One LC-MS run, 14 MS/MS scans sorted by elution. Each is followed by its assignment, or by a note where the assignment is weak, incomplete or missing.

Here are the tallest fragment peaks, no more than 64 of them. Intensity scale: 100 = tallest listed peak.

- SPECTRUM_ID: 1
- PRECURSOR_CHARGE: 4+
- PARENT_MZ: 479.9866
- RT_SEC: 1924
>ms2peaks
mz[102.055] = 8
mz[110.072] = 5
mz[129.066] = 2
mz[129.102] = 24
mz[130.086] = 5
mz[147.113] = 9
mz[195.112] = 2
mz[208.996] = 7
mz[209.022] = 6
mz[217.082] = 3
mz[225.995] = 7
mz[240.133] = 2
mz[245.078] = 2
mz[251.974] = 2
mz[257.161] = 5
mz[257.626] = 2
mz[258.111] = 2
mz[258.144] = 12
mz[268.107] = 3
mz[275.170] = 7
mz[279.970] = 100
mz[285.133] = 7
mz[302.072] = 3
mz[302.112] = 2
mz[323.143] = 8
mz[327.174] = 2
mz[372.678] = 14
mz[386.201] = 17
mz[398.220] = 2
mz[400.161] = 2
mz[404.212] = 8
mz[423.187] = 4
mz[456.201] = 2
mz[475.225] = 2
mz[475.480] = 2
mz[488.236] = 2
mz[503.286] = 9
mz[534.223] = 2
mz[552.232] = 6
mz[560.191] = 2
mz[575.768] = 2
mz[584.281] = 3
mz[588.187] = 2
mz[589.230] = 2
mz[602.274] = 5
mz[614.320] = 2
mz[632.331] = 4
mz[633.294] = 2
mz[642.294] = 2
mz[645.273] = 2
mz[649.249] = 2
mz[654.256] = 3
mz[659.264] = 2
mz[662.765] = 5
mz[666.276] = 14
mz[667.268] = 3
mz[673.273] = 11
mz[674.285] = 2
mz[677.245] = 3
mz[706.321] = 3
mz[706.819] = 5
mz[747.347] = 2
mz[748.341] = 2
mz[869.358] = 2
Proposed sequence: KTDEEEHKVADEVEQK picked at isotope +3 - 90%
Interpreted peaks: 102.055 -> imm(E), 110.072 -> imm(H), 129.102 -> y1-H2O+, 130.086 -> y1-NH3+, 147.113 -> y1+, 257.161 -> y2-H2O+, 258.144 -> y2-NH3+, 275.170 -> y2+, 386.201 -> y3-H2O+, 404.212 -> y3+, 456.201 -> b4-H2O+, 503.286 -> y4+, 575.768 -> b10-NH3++, 584.281 -> b10++, 614.320 -> y5-H2O+, 632.331 -> y5+, 633.294 -> b11-NH3++, 706.321 -> b12++, 706.819 -> b12++ isotope, 747.347 -> y6+, 869.358 -> b7+

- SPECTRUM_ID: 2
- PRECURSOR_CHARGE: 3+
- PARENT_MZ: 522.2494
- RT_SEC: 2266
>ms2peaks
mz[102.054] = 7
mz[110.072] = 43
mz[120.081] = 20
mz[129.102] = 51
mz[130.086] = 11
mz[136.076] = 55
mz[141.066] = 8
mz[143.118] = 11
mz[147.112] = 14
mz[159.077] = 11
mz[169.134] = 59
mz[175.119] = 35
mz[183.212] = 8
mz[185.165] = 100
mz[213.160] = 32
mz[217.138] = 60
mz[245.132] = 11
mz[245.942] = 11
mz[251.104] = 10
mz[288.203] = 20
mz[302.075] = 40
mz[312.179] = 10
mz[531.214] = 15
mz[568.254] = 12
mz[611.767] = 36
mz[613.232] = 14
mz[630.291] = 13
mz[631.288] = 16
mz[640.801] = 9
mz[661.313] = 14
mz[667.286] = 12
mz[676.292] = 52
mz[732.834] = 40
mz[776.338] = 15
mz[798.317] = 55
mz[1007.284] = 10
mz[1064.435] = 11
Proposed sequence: VLESAC[Carbamidomethyl]KDDEELR picked at isotope +1 - 99%
Interpreted peaks: 102.054 -> imm(E), 175.119 -> y1+, 185.165 -> a2+, 213.160 -> b2+, 288.203 -> y2+, 568.254 -> y9++, 611.767 -> y10++, 661.313 -> y5+, 667.286 -> y11-H2O++, 676.292 -> y11++, 732.834 -> y12++, 776.338 -> y6+

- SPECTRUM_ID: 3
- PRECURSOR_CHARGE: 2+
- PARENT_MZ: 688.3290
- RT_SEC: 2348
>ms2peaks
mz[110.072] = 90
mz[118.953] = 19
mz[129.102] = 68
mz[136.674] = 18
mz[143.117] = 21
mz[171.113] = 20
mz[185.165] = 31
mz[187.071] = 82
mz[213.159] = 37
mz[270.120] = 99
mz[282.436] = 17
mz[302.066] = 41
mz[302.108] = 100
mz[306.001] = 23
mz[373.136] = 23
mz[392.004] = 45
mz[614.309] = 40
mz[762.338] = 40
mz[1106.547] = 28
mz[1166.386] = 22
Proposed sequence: GEADKIYTVEHN - 80%
Interpreted peaks: 110.072 -> imm(H), 187.071 -> b2+, 270.120 -> y2+, 373.136 -> b4+, 614.309 -> b6+, 762.338 -> y6+, 1106.547 -> b10+

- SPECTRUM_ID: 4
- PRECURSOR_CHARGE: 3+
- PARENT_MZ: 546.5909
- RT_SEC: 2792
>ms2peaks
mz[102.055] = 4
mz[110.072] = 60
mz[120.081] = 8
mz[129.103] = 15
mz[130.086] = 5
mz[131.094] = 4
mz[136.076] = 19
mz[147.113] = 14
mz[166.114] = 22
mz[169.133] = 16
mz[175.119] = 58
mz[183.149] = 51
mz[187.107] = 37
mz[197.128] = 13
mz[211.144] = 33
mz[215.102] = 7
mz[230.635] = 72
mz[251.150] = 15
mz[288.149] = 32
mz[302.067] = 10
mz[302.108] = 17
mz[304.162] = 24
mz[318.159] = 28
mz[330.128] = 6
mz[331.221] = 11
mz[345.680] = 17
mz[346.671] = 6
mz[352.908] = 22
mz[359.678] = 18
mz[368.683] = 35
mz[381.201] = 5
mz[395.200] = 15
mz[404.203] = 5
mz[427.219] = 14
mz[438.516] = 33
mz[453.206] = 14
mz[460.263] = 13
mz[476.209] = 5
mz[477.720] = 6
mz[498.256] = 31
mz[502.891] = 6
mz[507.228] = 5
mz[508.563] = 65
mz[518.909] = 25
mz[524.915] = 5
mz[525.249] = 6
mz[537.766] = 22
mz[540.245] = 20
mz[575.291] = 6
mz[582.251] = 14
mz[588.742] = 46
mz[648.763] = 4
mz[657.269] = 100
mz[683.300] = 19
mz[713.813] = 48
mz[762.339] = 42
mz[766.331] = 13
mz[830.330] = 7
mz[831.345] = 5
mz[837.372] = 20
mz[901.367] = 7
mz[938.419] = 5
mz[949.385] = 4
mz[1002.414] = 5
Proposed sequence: LPLHC[Carbamidomethyl]YYDDERR picked at isotope +1 - 99%
Interpreted peaks: 102.055 -> imm(E), 110.072 -> imm(H), 136.076 -> imm(Y), 166.114 -> y2++, 175.119 -> y1+, 183.149 -> a2+, 211.144 -> b2+, 230.635 -> y3++, 251.150 -> internal LH, 288.149 -> y4++, 331.221 -> y2+, 438.516 -> y9+++, 460.263 -> y3+, 476.209 -> y10+++, 508.563 -> y11+++, 575.291 -> y4+, 588.742 -> y8++, 648.763 -> y9-NH3++, 657.269 -> y9++, 713.813 -> y10++, 762.339 -> y11++

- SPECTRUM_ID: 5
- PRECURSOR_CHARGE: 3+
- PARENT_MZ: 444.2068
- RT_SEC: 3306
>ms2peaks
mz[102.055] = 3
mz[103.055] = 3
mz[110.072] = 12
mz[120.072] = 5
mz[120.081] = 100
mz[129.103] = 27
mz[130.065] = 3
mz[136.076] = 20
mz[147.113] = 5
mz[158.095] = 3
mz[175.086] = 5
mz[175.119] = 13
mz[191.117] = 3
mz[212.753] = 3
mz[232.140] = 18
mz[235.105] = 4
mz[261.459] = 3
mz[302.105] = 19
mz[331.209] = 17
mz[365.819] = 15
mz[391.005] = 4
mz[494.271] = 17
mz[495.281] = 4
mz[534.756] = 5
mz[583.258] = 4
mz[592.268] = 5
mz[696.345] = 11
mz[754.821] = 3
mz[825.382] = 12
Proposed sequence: FDDKEW[Oxidation]YVGR - 90%
Interpreted peaks: 102.055 -> imm(E), 120.081 -> imm(F), 136.076 -> imm(Y), 158.095 -> y1-NH3+, 175.119 -> y1+, 232.140 -> y2+, 235.105 -> a2+, 331.209 -> y3+, 494.271 -> y4+, 534.756 -> y8++, 583.258 -> y9-H2O++, 592.268 -> y9++, 696.345 -> y5+, 825.382 -> y6+

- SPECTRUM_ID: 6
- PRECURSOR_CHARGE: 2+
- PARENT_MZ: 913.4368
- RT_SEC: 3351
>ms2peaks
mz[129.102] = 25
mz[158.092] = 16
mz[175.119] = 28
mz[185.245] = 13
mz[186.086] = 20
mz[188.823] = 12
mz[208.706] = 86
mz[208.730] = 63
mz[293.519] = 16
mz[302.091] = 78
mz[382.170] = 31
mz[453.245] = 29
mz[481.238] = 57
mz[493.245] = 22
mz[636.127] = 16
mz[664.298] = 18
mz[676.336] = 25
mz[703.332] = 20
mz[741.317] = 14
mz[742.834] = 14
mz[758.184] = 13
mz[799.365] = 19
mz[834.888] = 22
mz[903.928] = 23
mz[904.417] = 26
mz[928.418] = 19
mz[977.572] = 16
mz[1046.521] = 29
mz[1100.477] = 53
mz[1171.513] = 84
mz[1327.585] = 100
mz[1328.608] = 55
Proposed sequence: GVANGVGVAGDHDSEWVR picked at isotope +1 - 90%
Interpreted peaks: 129.102 -> a2+, 158.092 -> y1-NH3+, 175.119 -> y1+, 186.086 -> internal AN, 382.170 -> b5-NH3+, 481.238 -> b6-NH3+, 664.298 -> y12++, 676.336 -> y5+, 799.365 -> y15++, 834.888 -> y16++, 903.928 -> precursor-H2O++, 904.417 -> precursor-NH3++, 928.418 -> y7+, 1100.477 -> y9+, 1171.513 -> y10+, 1327.585 -> y12+

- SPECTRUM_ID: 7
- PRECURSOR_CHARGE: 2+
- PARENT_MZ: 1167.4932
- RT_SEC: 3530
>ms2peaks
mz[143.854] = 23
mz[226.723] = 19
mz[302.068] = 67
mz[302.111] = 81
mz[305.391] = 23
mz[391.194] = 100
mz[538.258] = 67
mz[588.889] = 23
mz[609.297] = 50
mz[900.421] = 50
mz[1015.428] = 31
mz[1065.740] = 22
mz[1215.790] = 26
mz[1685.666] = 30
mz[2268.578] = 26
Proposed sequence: GSVAGEM[Oxidation]ANGNQGEDGSFAFSER picked at isotope +1 - 55%
Interpreted peaks: 391.194 -> y3+, 538.258 -> y4+, 609.297 -> y5+, 900.421 -> y8+, 1015.428 -> y9+

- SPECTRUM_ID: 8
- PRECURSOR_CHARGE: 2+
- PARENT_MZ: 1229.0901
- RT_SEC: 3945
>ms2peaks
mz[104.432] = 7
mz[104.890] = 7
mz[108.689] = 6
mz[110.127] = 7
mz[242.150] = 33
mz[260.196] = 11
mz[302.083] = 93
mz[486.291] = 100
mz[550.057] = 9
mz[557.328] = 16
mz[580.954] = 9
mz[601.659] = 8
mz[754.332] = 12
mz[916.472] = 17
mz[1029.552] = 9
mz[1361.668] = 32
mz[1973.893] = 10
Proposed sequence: LQIEN[Deamidated]GGGEGENSAALNSSAAPELK - 75%; else LQIENGGGEGEN[Deamidated]SAALNSSAAPELK - 10%
Interpreted peaks under the best match: 242.150 -> b2+, 260.196 -> y2+, 486.291 -> y4+, 557.328 -> y5+, 916.472 -> y9+, 1029.552 -> y10+, 1973.893 -> y21+

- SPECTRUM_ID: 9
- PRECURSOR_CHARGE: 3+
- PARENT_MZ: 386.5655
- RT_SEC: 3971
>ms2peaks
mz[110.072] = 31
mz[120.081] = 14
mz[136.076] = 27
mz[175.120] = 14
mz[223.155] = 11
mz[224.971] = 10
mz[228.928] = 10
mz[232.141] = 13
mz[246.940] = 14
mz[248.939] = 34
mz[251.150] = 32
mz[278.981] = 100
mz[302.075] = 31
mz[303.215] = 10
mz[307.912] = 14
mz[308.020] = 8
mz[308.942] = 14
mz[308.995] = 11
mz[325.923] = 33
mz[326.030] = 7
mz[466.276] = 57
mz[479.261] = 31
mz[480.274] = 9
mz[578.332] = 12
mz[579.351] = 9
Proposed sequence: HLLDVLYKR picked at isotope +1 - 99%
Interpreted peaks: 110.072 -> imm(H), 136.076 -> imm(Y), 175.120 -> y1+, 223.155 -> a2+, 251.150 -> b2+, 303.215 -> y2+, 466.276 -> y3+, 479.261 -> b4+, 578.332 -> b5+

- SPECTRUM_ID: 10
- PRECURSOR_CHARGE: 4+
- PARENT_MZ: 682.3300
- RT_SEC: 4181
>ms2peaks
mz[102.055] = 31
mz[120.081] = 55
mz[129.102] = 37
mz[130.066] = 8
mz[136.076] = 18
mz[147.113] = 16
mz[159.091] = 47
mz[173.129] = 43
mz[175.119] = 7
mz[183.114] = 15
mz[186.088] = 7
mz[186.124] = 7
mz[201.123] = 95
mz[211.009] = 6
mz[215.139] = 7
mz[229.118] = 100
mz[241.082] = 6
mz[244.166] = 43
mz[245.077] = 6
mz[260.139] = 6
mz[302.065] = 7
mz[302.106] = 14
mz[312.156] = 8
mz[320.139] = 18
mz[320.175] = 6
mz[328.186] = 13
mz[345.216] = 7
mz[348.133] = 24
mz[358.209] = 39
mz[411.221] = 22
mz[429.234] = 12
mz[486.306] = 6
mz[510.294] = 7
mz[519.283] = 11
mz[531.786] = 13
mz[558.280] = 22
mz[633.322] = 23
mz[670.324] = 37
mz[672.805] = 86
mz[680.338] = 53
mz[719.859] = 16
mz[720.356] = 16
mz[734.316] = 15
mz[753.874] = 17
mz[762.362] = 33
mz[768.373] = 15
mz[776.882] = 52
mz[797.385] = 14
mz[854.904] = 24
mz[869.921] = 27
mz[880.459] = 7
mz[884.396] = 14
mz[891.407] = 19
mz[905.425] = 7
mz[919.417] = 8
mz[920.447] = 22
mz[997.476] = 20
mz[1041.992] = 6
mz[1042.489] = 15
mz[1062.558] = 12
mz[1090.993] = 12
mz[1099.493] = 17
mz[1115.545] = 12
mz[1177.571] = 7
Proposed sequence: VEVTVDGGETWNVC[Carbamidomethyl]ALDHQEKPNK picked at isotope +1 - 99%
Interpreted peaks: 102.055 -> imm(E), 129.102 -> y1-H2O+, 147.113 -> y1+, 159.091 -> imm(W), 201.123 -> a2+, 229.118 -> b2+, 328.186 -> b3+, 358.209 -> y3+, 411.221 -> b4-H2O+, 429.234 -> b4+, 486.306 -> y4+, 510.294 -> b5-H2O+, 670.324 -> y11++, 719.859 -> y12++, 720.356 -> y12++ isotope, 768.373 -> y13-NH3++, 776.882 -> y13++, 869.921 -> y14++, 880.459 -> y7+, 920.447 -> y15++, 1041.992 -> y18++, 1042.489 -> y18++ isotope, 1090.993 -> y19-NH3++, 1099.493 -> y19++

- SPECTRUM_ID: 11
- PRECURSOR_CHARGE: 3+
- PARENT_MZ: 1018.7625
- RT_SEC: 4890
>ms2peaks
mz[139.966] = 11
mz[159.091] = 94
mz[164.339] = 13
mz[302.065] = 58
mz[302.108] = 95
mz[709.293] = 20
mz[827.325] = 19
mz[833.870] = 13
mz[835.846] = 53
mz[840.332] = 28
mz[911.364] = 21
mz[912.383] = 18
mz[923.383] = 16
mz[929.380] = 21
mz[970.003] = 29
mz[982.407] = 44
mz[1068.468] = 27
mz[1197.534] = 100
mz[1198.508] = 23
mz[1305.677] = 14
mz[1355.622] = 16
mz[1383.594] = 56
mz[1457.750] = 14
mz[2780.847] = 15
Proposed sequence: DAVGHMTDLQEWPGAGC[Carbamidomethyl]M[Oxidation]VAAMC[Carbamidomethyl]GSTER picked at isotope +1 - 85%
Interpreted peaks: 159.091 -> imm(W), 709.293 -> y6+, 827.325 -> b8+, 835.846 -> y16++, 840.332 -> y7+, 911.364 -> y8+, 923.383 -> y25+++, 982.407 -> y9+, 1068.468 -> b10+, 1197.534 -> b11+, 1383.594 -> b12+

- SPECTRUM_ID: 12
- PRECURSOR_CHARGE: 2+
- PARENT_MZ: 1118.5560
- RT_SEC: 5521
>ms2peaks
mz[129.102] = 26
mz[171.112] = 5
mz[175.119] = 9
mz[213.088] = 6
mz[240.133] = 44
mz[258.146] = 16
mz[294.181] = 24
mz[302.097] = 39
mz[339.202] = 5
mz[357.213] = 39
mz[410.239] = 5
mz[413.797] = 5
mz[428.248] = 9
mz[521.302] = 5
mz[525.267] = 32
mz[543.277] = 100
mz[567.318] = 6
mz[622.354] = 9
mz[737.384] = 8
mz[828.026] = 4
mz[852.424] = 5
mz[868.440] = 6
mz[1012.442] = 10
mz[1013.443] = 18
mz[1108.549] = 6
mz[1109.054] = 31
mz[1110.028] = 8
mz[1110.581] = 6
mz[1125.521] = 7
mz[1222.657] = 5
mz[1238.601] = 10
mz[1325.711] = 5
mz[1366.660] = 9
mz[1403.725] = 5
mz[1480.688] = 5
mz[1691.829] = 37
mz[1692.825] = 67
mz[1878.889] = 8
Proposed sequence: EKVADPDIQLIC[Carbamidomethyl]DDTNIFK picked at isotope +2 - 99%
Interpreted peaks: 129.102 -> y1-H2O+, 171.112 -> internal VA, 213.088 -> internal DP, 240.133 -> b2-H2O+, 258.146 -> b2+, 294.181 -> y2+, 339.202 -> b3-H2O+, 357.213 -> b3+, 410.239 -> b4-H2O+, 428.248 -> b4+, 521.302 -> y4+, 525.267 -> b5-H2O+, 543.277 -> b5+, 622.354 -> y5+, 737.384 -> y6+, 852.424 -> y7+, 868.440 -> b8+, 1012.442 -> y8+, 1013.443 -> y8+ isotope, 1108.549 -> precursor-H2O++, 1109.054 -> precursor-NH3++, 1125.521 -> y9+, 1222.657 -> b11+, 1238.601 -> y10+, 1366.660 -> y11+, 1480.688 -> b13-NH3+, 1691.829 -> y14+, 1692.825 -> y14+ isotope

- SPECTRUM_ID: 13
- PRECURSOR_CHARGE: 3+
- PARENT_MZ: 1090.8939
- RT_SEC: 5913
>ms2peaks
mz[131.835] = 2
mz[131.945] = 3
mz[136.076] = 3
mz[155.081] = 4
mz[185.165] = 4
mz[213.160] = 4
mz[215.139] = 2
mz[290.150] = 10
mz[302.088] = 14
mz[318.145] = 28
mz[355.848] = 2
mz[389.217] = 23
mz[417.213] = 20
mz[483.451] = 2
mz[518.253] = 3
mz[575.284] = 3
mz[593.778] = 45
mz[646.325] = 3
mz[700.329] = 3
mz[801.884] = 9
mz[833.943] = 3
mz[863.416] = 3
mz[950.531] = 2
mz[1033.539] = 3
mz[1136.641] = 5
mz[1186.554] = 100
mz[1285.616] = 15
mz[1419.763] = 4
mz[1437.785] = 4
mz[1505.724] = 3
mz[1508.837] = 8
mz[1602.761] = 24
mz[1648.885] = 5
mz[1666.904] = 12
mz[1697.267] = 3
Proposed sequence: LVSALDTHLSVSTLAGTPGYVPPEYYQSFR picked at isotope +2 - 90%
Interpreted peaks: 136.076 -> imm(Y), 155.081 -> internal PG, 185.165 -> a2+, 213.160 -> b2+, 215.139 -> internal TL, 318.145 -> internal PGY, 417.213 -> internal PGYV, 593.778 -> y9++, 700.329 -> y5+, 801.884 -> y13++, 833.943 -> b17++, 863.416 -> y6+, 950.531 -> b9+, 1136.641 -> b11+, 1186.554 -> y9+, 1285.616 -> y10+, 1419.763 -> b14-H2O+, 1437.785 -> b14+, 1505.724 -> y12+, 1508.837 -> b15+, 1602.761 -> y13+, 1648.885 -> b17-H2O+, 1666.904 -> b17+

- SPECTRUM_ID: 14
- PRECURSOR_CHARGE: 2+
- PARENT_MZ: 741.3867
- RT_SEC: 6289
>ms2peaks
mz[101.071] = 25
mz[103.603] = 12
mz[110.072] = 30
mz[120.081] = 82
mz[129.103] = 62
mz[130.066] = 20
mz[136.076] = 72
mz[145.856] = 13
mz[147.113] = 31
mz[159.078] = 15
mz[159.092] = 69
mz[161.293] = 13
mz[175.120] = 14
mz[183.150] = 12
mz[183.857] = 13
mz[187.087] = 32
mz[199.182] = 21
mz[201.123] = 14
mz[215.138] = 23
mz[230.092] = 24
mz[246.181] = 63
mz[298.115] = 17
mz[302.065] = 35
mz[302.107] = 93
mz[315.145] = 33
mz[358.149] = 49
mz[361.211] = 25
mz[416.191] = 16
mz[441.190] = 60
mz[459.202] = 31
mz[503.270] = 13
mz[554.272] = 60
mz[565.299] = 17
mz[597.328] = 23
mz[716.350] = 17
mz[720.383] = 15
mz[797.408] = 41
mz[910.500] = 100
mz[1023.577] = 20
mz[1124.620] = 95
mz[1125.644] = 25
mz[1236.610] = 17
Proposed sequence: [Carbamyl]-WQTLIEAHVDVK - 90%
Interpreted peaks: 101.071 -> imm(Q), 110.072 -> imm(H), 129.103 -> y1-H2O+, 147.113 -> y1+, 159.092 -> imm(W), 215.138 -> internal TL, 230.092 -> b1+, 246.181 -> y2+, 358.149 -> b2+, 361.211 -> y3+, 441.190 -> b3-H2O+, 459.202 -> b3+, 554.272 -> b4-H2O+, 597.328 -> y5+, 797.408 -> y7+, 910.500 -> y8+, 1023.577 -> y9+, 1124.620 -> y10+, 1236.610 -> b10+

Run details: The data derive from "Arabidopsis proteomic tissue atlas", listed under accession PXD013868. Biological source: Arabidopsis thaliana. Sample conditions: strain: Columbia-0; genotype: wild type. The digesting enzyme was trypsin. Data were collected with HCD fragmentation on Q Exactive HF.